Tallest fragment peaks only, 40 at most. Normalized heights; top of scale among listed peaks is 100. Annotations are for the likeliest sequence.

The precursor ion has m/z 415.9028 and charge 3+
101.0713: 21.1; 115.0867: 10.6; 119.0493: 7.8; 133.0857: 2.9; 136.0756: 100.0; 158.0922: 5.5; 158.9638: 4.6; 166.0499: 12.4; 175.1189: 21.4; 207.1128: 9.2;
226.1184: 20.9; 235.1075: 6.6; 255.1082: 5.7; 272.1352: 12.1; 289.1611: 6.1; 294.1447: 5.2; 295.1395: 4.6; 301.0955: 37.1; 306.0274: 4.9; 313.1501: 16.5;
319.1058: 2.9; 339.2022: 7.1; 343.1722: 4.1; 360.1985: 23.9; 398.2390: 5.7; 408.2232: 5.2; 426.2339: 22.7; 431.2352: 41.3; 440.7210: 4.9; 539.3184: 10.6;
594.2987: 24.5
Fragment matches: 175.1189: y(1)+; 289.1611: y(2)+; 360.1985: y(3)+; 431.2352: y(4)+; 594.2987: y(5)+; 313.1501: b(3)+; 426.2339: b(4)+; 539.3184: b(5)+; 158.0922: y(1)-NH3+; 272.1352: y(2)-NH3+; 343.1722: y(3)-NH3+; 295.1395: b(3)-H2O+; 408.2232: b(4)-H2O+; 398.2390: a(4)+; 207.1128: internal YA-CO; 226.1184: internal PQ; 235.1075: internal YA; 339.2022: internal PQL; 101.0713: Q immonium; 136.0756: Y immonium
Candidate: SPQLLIYAANR - 0.99
Molecular formula: C56H92N16O16; Mass error: -0.9 ppm; Bonds covered: 8 of 10; Observed mass: 1244.687 Da; Order not fixed by the main ion series: S1-Q3

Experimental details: Species of origin: Rattus norvegicus. Sample conditions: method: nanoLC-MS/MS, data-dependent acquisition, label-free. Digest: trypsin.